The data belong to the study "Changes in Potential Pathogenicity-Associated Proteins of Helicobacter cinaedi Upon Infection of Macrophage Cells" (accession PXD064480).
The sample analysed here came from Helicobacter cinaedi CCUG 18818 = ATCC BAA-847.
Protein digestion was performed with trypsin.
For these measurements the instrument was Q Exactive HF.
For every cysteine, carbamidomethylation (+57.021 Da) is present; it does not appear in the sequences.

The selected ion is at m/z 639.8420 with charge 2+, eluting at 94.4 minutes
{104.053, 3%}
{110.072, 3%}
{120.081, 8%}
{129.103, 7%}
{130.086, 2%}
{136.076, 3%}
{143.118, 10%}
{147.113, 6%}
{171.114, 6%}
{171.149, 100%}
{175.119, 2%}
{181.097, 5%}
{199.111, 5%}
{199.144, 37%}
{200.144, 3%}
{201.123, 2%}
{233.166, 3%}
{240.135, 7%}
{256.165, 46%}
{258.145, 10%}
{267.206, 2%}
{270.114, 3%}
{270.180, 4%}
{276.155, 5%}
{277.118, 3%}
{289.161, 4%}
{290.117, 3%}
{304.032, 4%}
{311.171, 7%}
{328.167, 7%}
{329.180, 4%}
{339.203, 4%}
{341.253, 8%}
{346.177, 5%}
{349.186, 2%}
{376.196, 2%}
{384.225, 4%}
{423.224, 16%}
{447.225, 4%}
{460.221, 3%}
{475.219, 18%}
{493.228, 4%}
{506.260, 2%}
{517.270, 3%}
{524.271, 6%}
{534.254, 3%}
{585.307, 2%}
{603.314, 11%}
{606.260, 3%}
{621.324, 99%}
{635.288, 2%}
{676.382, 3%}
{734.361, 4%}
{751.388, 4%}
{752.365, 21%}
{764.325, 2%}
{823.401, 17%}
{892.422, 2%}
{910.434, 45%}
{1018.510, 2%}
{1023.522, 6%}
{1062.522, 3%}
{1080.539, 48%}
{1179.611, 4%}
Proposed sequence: VVGLSAMPTFEK, 99%
Modified residues: none | Monoisotopic mass: 1277.6690 Da | Intensity explained: 84% | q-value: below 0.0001 | From protein: ATP synthase gamma chain (atpG, A0AAI8QGD5) | Residues: 146-157 | Organism: Helicobacter cinaedi | Order taken from the database: none
Identified fragments:
mz,ion
147.113,y1
276.155,y2
423.224,y3
524.271,y4
621.324,y5
752.365,y6
823.401,y7
910.434,y8
1023.522,y9
1080.539,y10
1179.611,y11
199.144,b2
256.165,b3
129.103,y1-H2O
130.086,y1-NH3
258.145,y2-H2O
506.260,y4-H2O
603.314,y5-H2O
734.361,y6-H2O
892.422,y8-H2O
1062.522,y10-H2O
171.149,a2
143.118,internal GL-CO
171.114,internal GL
201.123,internal LS
270.180,internal VGL
277.118,internal FE
290.117,internal SAM
328.167,internal PTF-H2O
329.180,internal GLSA
346.177,internal PTF
475.219,internal PTFE
104.053,immonium M
120.081,immonium F